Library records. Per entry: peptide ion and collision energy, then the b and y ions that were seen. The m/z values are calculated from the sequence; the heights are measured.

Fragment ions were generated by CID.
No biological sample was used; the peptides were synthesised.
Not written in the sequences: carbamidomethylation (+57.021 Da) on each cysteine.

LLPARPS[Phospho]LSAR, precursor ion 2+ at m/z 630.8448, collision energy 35
- 517.761 (1.000) <y9^2>
- 469.234 (0.610) <y8^2>
- 613.271 (0.310) <y5>
- 551.366 (0.220) <b5>
- 710.323 (0.180) <y6>
- 246.156 (0.160) <y2>
- 1034.514 (0.100) <y9>
- 508.270 (0.060) <b9^2>
- 574.303 (0.060) <y10^2>
- 1015.534 (0.030) <b9>
- 227.175 (0.020) <b2>
- 276.187 (0.020) <b5^2>
- 355.665 (0.020) <y6^2>
- 866.424 (0.020) <y7>
- 1086.571 (0.020) <b10>
- 395.265 (0.010) <b4>
- 433.716 (0.010) <y7^2>
- 446.272 (0.010) <y4>
- 815.418 (0.010) <b7>
- 937.461 (0.010) <y8>

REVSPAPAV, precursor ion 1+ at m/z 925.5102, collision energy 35
- 808.431 (1.000) <b8>
- 640.366 (0.900) <y7>
- 454.266 (0.550) <y5>
- 472.251 (0.510) <b4>
- 286.176 (0.470) <y3>
- 357.213 (0.260) <y4>
- 385.219 (0.180) <b3>
- 569.304 (0.140) <b5>
- 541.298 (0.120) <y6>
- 737.394 (0.120) <b7>
- 769.409 (0.040) <y8>

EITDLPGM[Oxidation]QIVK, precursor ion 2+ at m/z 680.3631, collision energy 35
- 788.433 (1.000) <y7>
- 572.293 (0.240) <b5>
- 559.300 (0.080) <y10^2>
- 459.209 (0.070) <b4>
- 1117.592 (0.070) <y10>
- 901.518 (0.060) <y8>
- 1016.544 (0.050) <y9>
- 1213.613 (0.040) <b11>
- 691.381 (0.030) <y6>
- 394.720 (0.020) <y7^2>
- 451.262 (0.020) <y8^2>
- 487.324 (0.020) <y4>
- 1114.545 (0.020) <b10>

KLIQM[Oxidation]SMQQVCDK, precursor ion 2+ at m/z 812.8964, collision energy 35
- 739.844 (1.000) <b12^2>
- 748.849 (0.470) <y12^2>
- 422.170 (0.280) <y3>
- 1203.622 (0.230) <b10>
- 777.356 (0.180) <y6>
- 995.428 (0.170) <y8>
- 649.297 (0.150) <y5>
- 1142.464 (0.150) <y9>
- 1270.522 (0.150) <y10>
- 1478.680 (0.150) <b12>
- 521.239 (0.140) <y4>
- 1104.554 (0.100) <b9>
- 976.495 (0.090) <b8>
- 1383.607 (0.090) <y11>
- 389.182 (0.080) <y6^2>
- 908.396 (0.080) <y7>
- 717.396 (0.070) <b6>
- 630.364 (0.060) <b5>
- 848.437 (0.060) <b7>
- 1363.653 (0.060) <b11>
- 1496.691 (0.060) <y12>
- 355.270 (0.050) <b3>
- 692.307 (0.050) <y11^2>
- 262.140 (0.040) <y2>
- 571.736 (0.030) <y9^2>
- 602.315 (0.030) <b10^2>
- 682.330 (0.030) <b11^2>
- 359.202 (0.020) <b6^2>
- 454.702 (0.020) <y7^2>
- 483.329 (0.020) <b4>
- 488.751 (0.020) <b8^2>
- 242.186 (0.010) <b2>
- 635.765 (0.010) <y10^2>

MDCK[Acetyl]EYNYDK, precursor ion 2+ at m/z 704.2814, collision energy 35
- 581.248 (1.000) <y8^2>
- 831.352 (0.690) <y6>
- 539.246 (0.460) <y4>
- 1001.457 (0.410) <y7>
- 425.203 (0.300) <y3>
- 869.317 (0.260) <b6>
- 638.761 (0.200) <y9^2>
- 1161.488 (0.190) <y8>
- 407.105 (0.160) <b3>
- 262.140 (0.150) <y2>
- 1146.423 (0.150) <b8>
- 577.211 (0.130) <b4>
- 983.360 (0.130) <b7>
- 1261.450 (0.130) <b9>
- 1276.515 (0.120) <y9>
- 247.075 (0.040) <b2>
- 501.232 (0.020) <y7^2>

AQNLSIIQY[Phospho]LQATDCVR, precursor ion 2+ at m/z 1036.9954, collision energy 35
- 721.330 (1.000) <y6>
- 1446.645 (0.850) <y11>
- 650.293 (0.670) <y5>
- 1352.661 (0.500) <b11>
- 849.388 (0.430) <y7>
- 1205.502 (0.390) <y9>
- 962.472 (0.380) <y8>
- 1423.698 (0.350) <b12>
- 1224.602 (0.330) <b10>
- 549.245 (0.320) <y4>
- 1333.561 (0.250) <y10>
- 1646.761 (0.220) <y13>
- 1111.518 (0.190) <b9>
- 434.218 (0.170) <y3>
- 723.826 (0.150) <y11^2>
- 1559.729 (0.150) <y12>
- 937.448 (0.140) <y15^2>
- 1524.746 (0.140) <b13>
- 868.489 (0.130) <b8>
- 627.346 (0.120) <b6>
- 740.430 (0.090) <b7>
- 1639.773 (0.070) <b14>
- 1898.872 (0.060) <b16>
- 1001.477 (0.050) <y16^2>
- 427.230 (0.040) <b4>
- 314.146 (0.030) <b3>
- 514.262 (0.030) <b5>
- 823.884 (0.030) <y13^2>
- 1759.845 (0.030) <y14>
- 667.284 (0.020) <y10^2>
- 880.426 (0.020) <y14^2>
- 780.368 (0.010) <y12^2>

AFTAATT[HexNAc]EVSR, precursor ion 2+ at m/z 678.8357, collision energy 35
- 462.235 (1.000) <b5>
- 490.262 (0.902) <y4>
- 563.282 (0.902) <b6>
- 895.437 (0.861) <y6>
- 569.783 (0.847) <y9^2>
- 262.151 (0.833) <y2>
- 320.160 (0.569) <b3>
- 361.219 (0.569) <y3>
- 966.474 (0.541) <y7>
- 391.198 (0.458) <b4>
- 1037.511 (0.444) <y8>
- 1138.559 (0.278) <y9>
- 219.113 (0.125) <b2>
- 794.389 (0.125) <y5>
- 996.452 (0.125) <b8>
- 643.317 (0.056) <y10^2>
- 1095.521 (0.056) <b9>
- 867.409 (0.042) <b7>
- 1182.552 (0.028) <b10>
- 483.741 (0.014) <y7^2>

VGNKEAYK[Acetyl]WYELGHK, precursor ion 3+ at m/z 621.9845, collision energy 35
- 932.462 (1.000) <y7>
- 746.383 (0.700) <y6>
- 882.939 (0.450) <y14^2>
- 583.320 (0.320) <y5>
- 466.745 (0.290) <b8^2>
- 551.788 (0.240) <y8^2>
- 762.378 (0.220) <b7>
- 454.277 (0.170) <y4>
- 854.428 (0.170) <y13^2>
- 859.420 (0.170) <b14^2>
- 733.359 (0.140) <y11^2>
- 559.785 (0.130) <b9^2>
- 797.407 (0.110) <y12^2>
- 1118.563 (0.090) <b9>
- 599.315 (0.080) <b6>
- 633.319 (0.070) <y9^2>
- 341.193 (0.060) <y3>
- 373.695 (0.060) <y6^2>
- 528.278 (0.060) <b5>
- 641.317 (0.060) <b10^2>
- 668.838 (0.060) <y10^2>
- 705.838 (0.050) <b11^2>
- 399.235 (0.040) <b4>
- 1102.568 (0.040) <y8>
- 284.172 (0.030) <y2>
- 264.642 (0.020) <b5^2>
- 271.140 (0.020) <b3>
- 381.693 (0.020) <b7^2>
- 300.161 (0.010) <b6^2>
- 790.891 (0.010) <b13^2>

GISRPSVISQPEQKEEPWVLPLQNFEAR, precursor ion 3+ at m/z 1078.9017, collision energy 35
- 974.505 (1.000) <y8>
- 1025.574 (0.720) <b10>
- 1469.790 (0.650) <y12>
- 883.458 (0.610) <b16^2>
- 1131.100 (0.380) <b20^2>
- 1087.589 (0.320) <y9>
- 810.483 (0.310) <b8>
- 818.936 (0.230) <b15^2>
- 1251.669 (0.180) <b12>
- 1186.658 (0.150) <y10>
- 1236.168 (0.150) <b22^2>
- 1379.728 (0.130) <b13>
- 1105.566 (0.120) <y18^2>
- 1598.833 (0.110) <y13>
- 897.515 (0.090) <b9>
- 1495.275 (0.090) <b26^2>
- 992.518 (0.070) <y16^2>
- 1411.230 (0.070) <y24^2>
- 1727.875 (0.070) <y14>
- 1765.908 (0.070) <b16>
- 1025.024 (0.060) <b18^2>
- 1122.627 (0.060) <b11>
- 697.399 (0.050) <b7>
- 928.489 (0.050) <y15^2>
- 1372.737 (0.050) <y11>
- 877.453 (0.040) <y7>
- 1300.198 (0.040) <b23^2>
- 414.246 (0.030) <b4>
- 593.833 (0.030) <y10^2>
- 636.310 (0.030) <y5>
- 735.399 (0.030) <y12^2>
- 764.369 (0.030) <y6>
- 1213.111 (0.030) <y20^2>
- 1269.653 (0.030) <y21^2>
- 1507.823 (0.030) <b14>
- 1530.793 (0.030) <b27^2>
- 1636.865 (0.030) <b15>
- 754.415 (0.020) <b14^2>
- 931.984 (0.020) <b17^2>
- 1057.039 (0.020) <y17^2>
- 1357.219 (0.020) <b24^2>
- 522.267 (0.010) <y4>
- 598.331 (0.010) <b6>
- 690.367 (0.010) <b13^2>
- 1179.626 (0.010) <b21^2>
- 1362.703 (0.010) <y23^2>

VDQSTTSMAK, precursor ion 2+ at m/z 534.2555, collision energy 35
- 725.350 (1.000) <y7>
- 427.208 (0.820) <y8^2>
- 853.408 (0.720) <y8>
- 638.318 (0.470) <y6>
- 215.103 (0.320) <b2>
- 343.161 (0.300) <b3>
- 436.222 (0.270) <y4>
- 968.435 (0.270) <y9>
- 484.721 (0.230) <y9^2>
- 349.190 (0.150) <y3>
- 430.193 (0.130) <b4>
- 218.150 (0.120) <y2>
- 921.398 (0.090) <b9>
- 363.179 (0.050) <y7^2>
- 632.289 (0.050) <b6>
- 850.361 (0.050) <b8>
- 719.321 (0.040) <b7>
- 319.663 (0.020) <y6^2>

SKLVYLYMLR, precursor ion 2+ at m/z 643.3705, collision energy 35
- 858.454 (1.000) <y6>
- 1070.607 (0.700) <y8>
- 957.523 (0.640) <y7>
- 582.307 (0.320) <y4>
- 428.287 (0.310) <b4>
- 695.391 (0.300) <y5>
- 216.134 (0.160) <b2>
- 704.434 (0.160) <b6>
- 329.218 (0.150) <b3>
- 591.350 (0.150) <b5>
- 419.243 (0.100) <y3>
- 429.731 (0.080) <y6^2>
- 599.854 (0.070) <y9^2>
- 867.497 (0.070) <b7>
- 998.538 (0.040) <b8>
- 1111.622 (0.040) <b9>
- 288.203 (0.030) <y2>
- 556.315 (0.010) <b9^2>

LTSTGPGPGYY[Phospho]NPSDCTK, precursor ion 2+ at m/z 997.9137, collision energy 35
- 768.389 (1.000) <b9>
- 796.808 (0.460) <y14^2>
- 890.848 (0.410) <y16^2>
- 707.303 (0.400) <y6>
- 1381.513 (0.380) <y11>
- 847.332 (0.320) <y15^2>
- 1064.375 (0.240) <y8>
- 1535.587 (0.230) <y13>
- 821.346 (0.200) <y7>
- 1288.525 (0.160) <b12>
- 408.191 (0.110) <y3>
- 691.260 (0.100) <y11^2>
- 1227.439 (0.100) <y9>
- 1587.636 (0.080) <b15>
- 1592.609 (0.080) <y14>
- 1438.534 (0.070) <y12>
- 941.372 (0.060) <y17^2>
- 1174.482 (0.060) <b11>
- 1284.460 (0.060) <y10>
- 523.218 (0.050) <y4>
- 719.771 (0.050) <y12^2>
- 931.452 (0.050) <b10>
- 614.314 (0.030) <b7>
- 460.240 (0.020) <b5>
- 610.250 (0.020) <y5>
- 1472.609 (0.020) <b14>
- 1747.667 (0.010) <b16>